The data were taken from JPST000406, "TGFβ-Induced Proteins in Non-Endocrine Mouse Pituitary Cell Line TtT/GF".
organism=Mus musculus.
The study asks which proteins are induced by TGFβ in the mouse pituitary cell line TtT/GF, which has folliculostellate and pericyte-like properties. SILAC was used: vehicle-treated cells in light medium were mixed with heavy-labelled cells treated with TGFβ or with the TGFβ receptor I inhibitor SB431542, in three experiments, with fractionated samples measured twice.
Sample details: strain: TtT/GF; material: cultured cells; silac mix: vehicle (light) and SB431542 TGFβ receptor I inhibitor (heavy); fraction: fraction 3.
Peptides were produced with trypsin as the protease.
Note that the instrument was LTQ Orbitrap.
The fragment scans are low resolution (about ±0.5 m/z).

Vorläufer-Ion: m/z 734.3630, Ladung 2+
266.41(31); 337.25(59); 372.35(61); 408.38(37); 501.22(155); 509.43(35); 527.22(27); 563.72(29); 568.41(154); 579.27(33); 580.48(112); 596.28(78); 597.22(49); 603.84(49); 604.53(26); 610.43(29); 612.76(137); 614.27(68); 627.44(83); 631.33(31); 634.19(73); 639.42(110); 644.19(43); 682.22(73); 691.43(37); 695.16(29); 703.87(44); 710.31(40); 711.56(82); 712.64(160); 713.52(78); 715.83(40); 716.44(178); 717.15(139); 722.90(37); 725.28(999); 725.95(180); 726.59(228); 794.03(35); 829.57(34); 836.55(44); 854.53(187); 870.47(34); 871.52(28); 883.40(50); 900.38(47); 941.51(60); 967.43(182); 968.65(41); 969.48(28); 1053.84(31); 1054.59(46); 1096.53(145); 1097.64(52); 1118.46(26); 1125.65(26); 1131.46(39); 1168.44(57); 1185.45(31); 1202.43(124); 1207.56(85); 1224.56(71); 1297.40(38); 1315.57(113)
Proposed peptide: NEQELQSAC(cam)AALK(+6), probability 0.99
Chemical formula: C53[13C]6H100N18O23S
Calculated mass: 1466.7131 Da
Cleavages seen: 10 of 12
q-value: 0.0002
Measured neutral mass: 1466.711 Da
Peaks accounted for: 337.25 is y_3, 408.38 is y_4, 501.22 is b_4, 568.41 is y_5, 596.28 is b_5-H2O, 612.76 is y_11++, 614.27 is b_5, 639.42 is y_6, 725.28 is prec-H2O++, 836.55 is y_8-H2O, 854.53 is y_8, 883.40 is b_8-NH3, 900.38 is b_8, 967.43 is y_9, 1096.53 is y_10, 1097.64 is y_10 13C, 1131.46 is b_10, 1185.45 is b_11-NH3, 1202.43 is b_11, 1207.56 is y_11-NH3, 1224.56 is y_11, 1315.57 is b_12